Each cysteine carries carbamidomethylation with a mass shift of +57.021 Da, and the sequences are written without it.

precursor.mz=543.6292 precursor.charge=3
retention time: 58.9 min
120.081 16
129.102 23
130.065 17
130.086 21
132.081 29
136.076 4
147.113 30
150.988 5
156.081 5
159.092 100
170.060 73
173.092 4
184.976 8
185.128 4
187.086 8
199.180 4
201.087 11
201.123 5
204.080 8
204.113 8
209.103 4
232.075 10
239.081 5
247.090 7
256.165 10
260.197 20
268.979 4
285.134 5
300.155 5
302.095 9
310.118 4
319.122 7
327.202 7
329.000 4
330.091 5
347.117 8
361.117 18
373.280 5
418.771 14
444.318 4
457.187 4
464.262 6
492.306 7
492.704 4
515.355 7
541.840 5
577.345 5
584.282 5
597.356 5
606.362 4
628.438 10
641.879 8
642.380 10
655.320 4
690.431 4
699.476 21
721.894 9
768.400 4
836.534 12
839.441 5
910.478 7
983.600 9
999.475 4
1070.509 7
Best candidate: WCAEVFHALAALLK (99%)
Mods: only the fixed ones | Monoisotopic mass: 1627.8545 Da | Share of listed intensity explained: 63% | Precursor neutral mass: 1627.866 Da
What each peak is:
120.081 16 <imm F>
129.102 23 <y(1)-H2O+>
130.065 17 <unassigned>
130.086 21 <y(1)-NH3+>
132.081 29 <unassigned>
136.076 4 <unassigned>
147.113 30 <y(1)+>
150.988 5 <unassigned>
156.081 5 <unassigned>
159.092 100 <imm W>
170.060 73 <unassigned>
173.092 4 <AE-CO internal>
184.976 8 <unassigned>
185.128 4 <AL internal>
187.086 8 <unassigned>
199.180 4 <unassigned>
201.087 11 <AE internal>
201.123 5 <unassigned>
204.080 8 <CA-CO internal>
204.113 8 <unassigned>
209.103 4 <HA internal>
232.075 10 <CA internal>
239.081 5 <unassigned>
247.090 7 <unassigned>
256.165 10 <ALA internal>
260.197 20 <y(2)+>
268.979 4 <unassigned>
285.134 5 <FH internal>
300.155 5 <AEV internal>
302.095 9 <unassigned>
310.118 4 <unassigned>
319.122 7 <a(2)+>
327.202 7 <ALAA internal>
329.000 4 <unassigned>
330.091 5 <unassigned>
347.117 8 <b(2)+>
361.117 18 <CAE internal>
373.280 5 <y(3)+>
418.771 14 <y(8)++>
444.318 4 <y(4)+>
457.187 4 <unassigned>
464.262 6 <unassigned>
492.306 7 <y(9)++>
492.704 4 <unassigned>
515.355 7 <y(5)+>
541.840 5 <y(10)++>
577.345 5 <unassigned>
584.282 5 <unassigned>
597.356 5 <y(11)-H2O++>
606.362 4 <y(11)++>
628.438 10 <y(6)+>
641.879 8 <y(12)++>
642.380 10 <y(12)++ isotope>
655.320 4 <unassigned>
690.431 4 <unassigned>
699.476 21 <y(7)+>
721.894 9 <y(13)++>
768.400 4 <unassigned>
836.534 12 <y(8)+>
839.441 5 <unassigned>
910.478 7 <unassigned>
983.600 9 <y(9)+>
999.475 4 <unassigned>
1070.509 7 <unassigned>

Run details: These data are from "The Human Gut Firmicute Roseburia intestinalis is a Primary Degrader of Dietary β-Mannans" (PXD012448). Sample organism: Roseburia intestinalis L1-82. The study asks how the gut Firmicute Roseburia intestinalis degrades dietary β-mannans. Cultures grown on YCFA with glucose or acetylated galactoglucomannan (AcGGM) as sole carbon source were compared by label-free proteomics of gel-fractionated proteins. Experimental condition: strain: L1-82; genome: PRJNA30005; medium: YCFA with 0.5% glucose; time: mid-exponential phase. The proteins had been digested by trypsin. Fragmentation was carried out by HCD, with Q Exactive as the instrument.